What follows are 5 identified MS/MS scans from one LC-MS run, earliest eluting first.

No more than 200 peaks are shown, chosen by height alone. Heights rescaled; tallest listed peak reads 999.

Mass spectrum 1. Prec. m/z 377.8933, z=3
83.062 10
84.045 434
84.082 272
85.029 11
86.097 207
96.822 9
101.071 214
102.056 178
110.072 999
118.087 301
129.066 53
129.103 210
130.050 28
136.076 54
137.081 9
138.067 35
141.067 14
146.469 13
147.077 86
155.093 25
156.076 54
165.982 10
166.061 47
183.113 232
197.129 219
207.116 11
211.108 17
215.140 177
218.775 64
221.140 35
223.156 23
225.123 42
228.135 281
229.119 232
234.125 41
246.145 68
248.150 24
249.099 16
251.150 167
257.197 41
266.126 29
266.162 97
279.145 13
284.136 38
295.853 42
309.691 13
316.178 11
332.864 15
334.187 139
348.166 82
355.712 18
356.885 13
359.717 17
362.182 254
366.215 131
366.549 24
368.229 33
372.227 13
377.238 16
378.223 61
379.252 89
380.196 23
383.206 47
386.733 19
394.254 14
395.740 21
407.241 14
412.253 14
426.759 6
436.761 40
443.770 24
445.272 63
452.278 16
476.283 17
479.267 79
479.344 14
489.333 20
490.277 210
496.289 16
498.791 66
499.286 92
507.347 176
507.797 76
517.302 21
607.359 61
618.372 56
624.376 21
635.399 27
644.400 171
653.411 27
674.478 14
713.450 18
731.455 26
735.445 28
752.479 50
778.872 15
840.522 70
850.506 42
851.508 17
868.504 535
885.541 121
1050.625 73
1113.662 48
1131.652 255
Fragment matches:
y1: 118.087
y2: 246.145
y3: 383.206
y4: 496.289
y6: 752.479
y7^2+: 445.272
b3: 380.196
b7^2+: 443.770
b8^2+: 507.797
y2-18: 228.135
y2-17: 229.119
y4-17: 479.267
y5-17: 607.359
y6-17: 735.445
y6-17^2+: 368.229
y7-17^2+: 436.761
b2-18: 225.123
b3-18: 362.182
b4-18: 490.277
b5-18: 618.372
b5-18^2+: 309.691
b6-18: 731.455
b8-18^2+: 498.791
b8-17^2+: 499.286
a1: 102.056
a2: 215.140
int(LH-28): 223.156
int(LH): 251.150
int(KK): 257.197
int(HQ): 266.126
int(HK): 266.162
int(HKK): 394.254
immonium E-18: 84.045
immonium K-17: 84.082
immonium L/I: 86.097
immonium Q: 101.071
immonium H: 110.072
Ranking:
1. ELHKKLHQV (prob. 99%)

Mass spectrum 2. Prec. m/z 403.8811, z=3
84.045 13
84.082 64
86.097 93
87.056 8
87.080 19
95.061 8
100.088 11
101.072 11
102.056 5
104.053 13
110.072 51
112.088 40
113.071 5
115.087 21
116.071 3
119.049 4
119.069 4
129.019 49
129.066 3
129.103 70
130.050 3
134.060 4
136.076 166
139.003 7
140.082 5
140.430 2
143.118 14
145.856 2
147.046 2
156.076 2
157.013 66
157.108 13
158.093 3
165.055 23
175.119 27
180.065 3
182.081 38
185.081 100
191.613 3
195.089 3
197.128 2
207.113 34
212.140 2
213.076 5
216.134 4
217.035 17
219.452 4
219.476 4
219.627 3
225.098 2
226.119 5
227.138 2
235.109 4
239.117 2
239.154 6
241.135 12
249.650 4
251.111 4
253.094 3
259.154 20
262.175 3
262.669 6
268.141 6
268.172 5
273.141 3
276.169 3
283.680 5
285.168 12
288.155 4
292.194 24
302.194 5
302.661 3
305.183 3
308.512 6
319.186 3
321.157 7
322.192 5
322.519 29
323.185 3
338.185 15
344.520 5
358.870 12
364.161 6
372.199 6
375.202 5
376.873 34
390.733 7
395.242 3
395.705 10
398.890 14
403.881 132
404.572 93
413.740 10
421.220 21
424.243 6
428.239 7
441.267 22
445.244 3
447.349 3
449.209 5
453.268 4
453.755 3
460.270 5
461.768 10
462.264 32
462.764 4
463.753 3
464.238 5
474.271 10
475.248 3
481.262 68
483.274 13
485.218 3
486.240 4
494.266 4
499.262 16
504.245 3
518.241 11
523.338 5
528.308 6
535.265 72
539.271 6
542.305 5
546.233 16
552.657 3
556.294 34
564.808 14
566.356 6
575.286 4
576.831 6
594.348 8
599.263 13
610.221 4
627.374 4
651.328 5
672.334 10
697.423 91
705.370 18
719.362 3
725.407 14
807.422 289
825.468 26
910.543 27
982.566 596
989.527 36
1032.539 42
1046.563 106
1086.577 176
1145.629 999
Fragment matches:
y1: 182.081
y2: 338.185
y3: 485.218
y4: 599.263
b2: 285.168
b3: 441.267
b4^2+: 249.650
b6: 725.407
y2-17: 321.157
y3-64: 421.220
y4-64: 535.265
y6-64: 705.370
y8-64: 989.527
b2-17: 268.141
b3-17: 424.243
b4-17: 481.262
b4-17^2+: 241.135
b5-17: 594.348
a6: 697.423
parent^3+: 403.881
immonium Q-17: 84.045
immonium L/I: 86.097
immonium N: 87.056
immonium Q: 101.072
immonium M: 104.053
immonium R-17: 112.088
immonium Y: 136.076
Ranking:
1. RQRGINM[+15.9949]RY (prob. 90%)

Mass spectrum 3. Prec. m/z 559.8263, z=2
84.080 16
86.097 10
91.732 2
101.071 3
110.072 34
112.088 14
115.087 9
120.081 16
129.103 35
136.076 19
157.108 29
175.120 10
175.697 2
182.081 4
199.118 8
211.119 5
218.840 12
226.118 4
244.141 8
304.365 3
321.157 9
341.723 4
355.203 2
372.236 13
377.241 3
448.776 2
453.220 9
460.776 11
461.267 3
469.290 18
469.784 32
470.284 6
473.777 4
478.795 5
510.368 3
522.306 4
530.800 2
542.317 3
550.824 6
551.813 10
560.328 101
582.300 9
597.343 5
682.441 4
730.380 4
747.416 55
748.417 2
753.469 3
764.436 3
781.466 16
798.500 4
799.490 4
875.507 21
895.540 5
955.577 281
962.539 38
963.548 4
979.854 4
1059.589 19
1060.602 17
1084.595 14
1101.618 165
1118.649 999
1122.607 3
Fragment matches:
y1: 182.081
y4: 522.306
y6: 747.416
y7: 875.507
y8: 962.539
b2: 244.141
b3: 372.236
b4: 469.290
b5: 597.343
b7: 781.466
y2-17: 321.157
y6-17: 730.380
b3-17: 355.203
b7-17: 764.436
b8-17^2+: 460.776
a7: 753.469
parent-18^2+: 550.824
parent: 1118.649
immonium K-17: 84.080
immonium L/I: 86.097
immonium Q: 101.071
immonium R-17: 112.088
immonium Y: 136.076
y6 M+1: 748.417
y8 M+1: 963.548
Ranking:
1. RSKPQLARY (prob. 90%)

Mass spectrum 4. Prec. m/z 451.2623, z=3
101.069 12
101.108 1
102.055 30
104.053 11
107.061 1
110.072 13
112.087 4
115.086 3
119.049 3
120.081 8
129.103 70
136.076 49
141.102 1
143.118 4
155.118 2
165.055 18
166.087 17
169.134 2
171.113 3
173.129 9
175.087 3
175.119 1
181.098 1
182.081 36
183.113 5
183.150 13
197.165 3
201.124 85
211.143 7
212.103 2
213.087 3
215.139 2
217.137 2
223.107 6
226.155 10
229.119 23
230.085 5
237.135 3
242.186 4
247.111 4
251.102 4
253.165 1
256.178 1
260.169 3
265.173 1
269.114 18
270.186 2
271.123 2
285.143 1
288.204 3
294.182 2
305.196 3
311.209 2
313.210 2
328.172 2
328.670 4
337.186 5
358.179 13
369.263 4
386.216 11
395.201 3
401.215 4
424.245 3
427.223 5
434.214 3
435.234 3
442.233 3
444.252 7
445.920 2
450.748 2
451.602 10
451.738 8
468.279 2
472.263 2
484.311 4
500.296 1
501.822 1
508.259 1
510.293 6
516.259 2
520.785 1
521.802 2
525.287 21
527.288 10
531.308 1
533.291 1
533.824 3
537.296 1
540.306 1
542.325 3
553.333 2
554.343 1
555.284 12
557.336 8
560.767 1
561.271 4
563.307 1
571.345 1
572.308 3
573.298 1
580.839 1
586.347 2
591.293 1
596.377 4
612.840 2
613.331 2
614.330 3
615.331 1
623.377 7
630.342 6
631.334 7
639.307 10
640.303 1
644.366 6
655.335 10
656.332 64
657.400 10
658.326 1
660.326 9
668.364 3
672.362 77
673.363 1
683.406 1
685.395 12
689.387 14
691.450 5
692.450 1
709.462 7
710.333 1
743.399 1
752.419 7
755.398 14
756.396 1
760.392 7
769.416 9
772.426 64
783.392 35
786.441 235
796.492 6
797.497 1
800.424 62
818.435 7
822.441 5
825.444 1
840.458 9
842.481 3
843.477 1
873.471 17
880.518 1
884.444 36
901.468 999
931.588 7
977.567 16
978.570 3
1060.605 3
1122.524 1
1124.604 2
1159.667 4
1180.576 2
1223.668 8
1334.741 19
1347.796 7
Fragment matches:
y1: 182.081
y2: 269.114
y4: 510.293
y5: 623.377
y6: 752.419
y7: 880.518
y8: 977.567
y9: 1124.604
y10: 1223.668
b4: 472.263
b7: 842.481
b9^2+: 542.325
y2-18: 251.102
y9-64: 1060.605
y10-64: 1159.667
b2-17: 211.143
b3-64: 311.209
b3-17: 358.179
b7-17: 825.444
b9-17^2+: 533.824
a1: 101.108
immonium E: 102.055
immonium M: 104.053
immonium Y: 136.076
b7 M+1: 843.477
y8 M+1: 978.570
Ranking:
1. KVM[+15.9949]PKELKLSY (prob. 90%)

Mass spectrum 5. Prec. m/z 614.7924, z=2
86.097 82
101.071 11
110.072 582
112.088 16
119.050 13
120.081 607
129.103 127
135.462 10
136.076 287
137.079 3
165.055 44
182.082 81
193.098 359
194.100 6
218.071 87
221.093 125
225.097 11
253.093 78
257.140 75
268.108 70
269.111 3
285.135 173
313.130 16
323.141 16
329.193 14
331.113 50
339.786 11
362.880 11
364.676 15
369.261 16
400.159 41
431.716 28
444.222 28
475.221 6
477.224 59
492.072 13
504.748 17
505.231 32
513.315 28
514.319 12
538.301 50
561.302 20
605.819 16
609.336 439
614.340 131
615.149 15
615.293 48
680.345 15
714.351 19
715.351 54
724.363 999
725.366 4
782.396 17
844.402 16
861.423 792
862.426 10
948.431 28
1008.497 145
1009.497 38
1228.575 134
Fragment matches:
y1: 182.082
y4: 538.301
y5: 609.336
y6: 724.363
y7: 861.423
y8: 1008.497
y8^2+: 504.748
b2: 221.093
b8: 948.431
y7-17: 844.402
a2: 193.098
parent: 1228.575
int(HD-28): 225.097
int(HD): 253.093
int(FH-28): 257.140
int(FH): 285.135
int(ATR): 329.193
int(FHD): 400.159
int(DATR): 444.222
immonium H: 110.072
immonium R-17: 112.088
immonium F: 120.081
immonium Y: 136.076
immonium Y M+1: 137.079
a2 M+1: 194.100
y6 M+1: 725.366
y7 M+1: 862.426
y8 M+1: 1009.497
Ranking:
1. GYFHDATRVY (prob. 99%)

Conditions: Organism of origin: Homo sapiens. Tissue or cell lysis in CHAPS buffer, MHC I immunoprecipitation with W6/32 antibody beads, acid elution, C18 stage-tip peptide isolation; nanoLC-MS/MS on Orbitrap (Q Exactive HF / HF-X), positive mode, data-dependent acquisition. Conditions of this sample: extract: MHC class I immunoprecipitated peptides. Enzyme: none (no digestion step).